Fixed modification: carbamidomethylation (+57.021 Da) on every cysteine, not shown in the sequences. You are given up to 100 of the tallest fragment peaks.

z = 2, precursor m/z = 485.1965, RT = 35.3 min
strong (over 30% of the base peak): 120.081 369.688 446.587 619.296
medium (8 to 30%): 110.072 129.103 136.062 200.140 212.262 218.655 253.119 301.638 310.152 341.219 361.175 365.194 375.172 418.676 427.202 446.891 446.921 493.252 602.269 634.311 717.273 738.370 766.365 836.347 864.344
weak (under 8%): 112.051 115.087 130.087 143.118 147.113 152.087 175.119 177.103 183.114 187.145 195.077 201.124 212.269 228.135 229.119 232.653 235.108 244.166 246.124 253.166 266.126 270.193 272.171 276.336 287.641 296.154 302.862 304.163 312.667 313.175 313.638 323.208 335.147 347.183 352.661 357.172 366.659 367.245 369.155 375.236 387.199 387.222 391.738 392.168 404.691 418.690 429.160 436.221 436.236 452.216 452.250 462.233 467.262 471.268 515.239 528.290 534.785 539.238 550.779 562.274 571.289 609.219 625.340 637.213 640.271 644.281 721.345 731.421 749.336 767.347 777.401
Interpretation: NLHQS(ph)GFS (firm, 99%)
Chemical formula: C38H57N12O16P
Explained intensity: 36%
Cleavages seen: 5 of 7
Measured neutral mass: 968.378 Da
Peptide ends: one end was not made by the enzyme
Identified fragments:
y2	253.119
b2	228.135
b3	365.194
b4	493.252
b6	717.273
b7	864.344
y2-18	235.108
y6-98	644.281
b3-18	347.183
b5-98	562.274
b6-98	619.296
b6-98^2+	310.152
b7-98	766.365
a2	200.140
a7	836.347
H immonium	110.072
F immonium	120.081

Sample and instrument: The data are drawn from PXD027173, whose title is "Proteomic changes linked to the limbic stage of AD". Taxonomy: Homo sapiens. Sample conditions: material: brain tissue, entorhinal cortex; clinical group: Alzheimer's disease (Braak stage III-IV); extract: Fe(III)-IMAC phosphopeptide enrichment. Proteins were cut into peptides with trypsin. Spectra from Q Exactive HF, fragmentation method HCD.